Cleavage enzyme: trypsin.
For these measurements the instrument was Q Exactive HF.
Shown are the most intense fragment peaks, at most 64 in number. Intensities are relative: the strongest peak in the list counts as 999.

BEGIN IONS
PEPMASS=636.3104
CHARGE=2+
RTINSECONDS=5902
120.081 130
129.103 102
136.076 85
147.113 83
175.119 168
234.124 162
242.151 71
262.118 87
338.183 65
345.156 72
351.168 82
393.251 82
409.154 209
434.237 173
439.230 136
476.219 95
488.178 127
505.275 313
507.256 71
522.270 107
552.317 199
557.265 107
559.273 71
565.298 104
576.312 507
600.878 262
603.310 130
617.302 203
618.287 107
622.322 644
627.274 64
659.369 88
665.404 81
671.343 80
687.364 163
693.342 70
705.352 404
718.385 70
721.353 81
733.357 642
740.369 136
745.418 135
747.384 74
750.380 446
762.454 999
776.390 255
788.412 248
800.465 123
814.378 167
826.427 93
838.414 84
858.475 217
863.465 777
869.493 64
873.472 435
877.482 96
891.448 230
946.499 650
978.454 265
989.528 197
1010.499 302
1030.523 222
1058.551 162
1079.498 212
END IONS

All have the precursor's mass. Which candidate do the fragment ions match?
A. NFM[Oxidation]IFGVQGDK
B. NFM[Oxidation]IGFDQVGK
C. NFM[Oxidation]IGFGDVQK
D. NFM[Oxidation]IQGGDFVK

Choose D, NFM[Oxidation]IQGGDFVK. The b and y ion matches total 7 for A, 6 for B, 6 for C and 9 for D.

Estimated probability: 99%
Interpreted peaks: 863.465 y8 | 946.499 y9-CH4SO | 622.322 y6 | 733.357 y7-NH3 | 750.380 y7 | 1010.499 y9 | 409.154 b3 | 234.124 a2 | 120.081 immonium F | 565.298 y5 | 129.103 y1-H2O | 262.118 b2 | 147.113 y1 | 393.251 y3 | 345.156 b3-CH4SO